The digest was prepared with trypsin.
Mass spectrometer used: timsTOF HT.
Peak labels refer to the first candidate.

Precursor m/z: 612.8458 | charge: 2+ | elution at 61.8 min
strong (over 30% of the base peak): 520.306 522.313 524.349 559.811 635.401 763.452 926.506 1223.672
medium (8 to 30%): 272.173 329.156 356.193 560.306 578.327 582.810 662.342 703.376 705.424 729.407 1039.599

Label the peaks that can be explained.
y2: 272.173
y4: 522.313
y5: 635.401
y6: 763.452
y7: 926.506
y8: 1039.599
y8²⁺: 520.306
b6: 703.376

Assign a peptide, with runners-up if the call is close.
* ANLYQLIHPR, 99%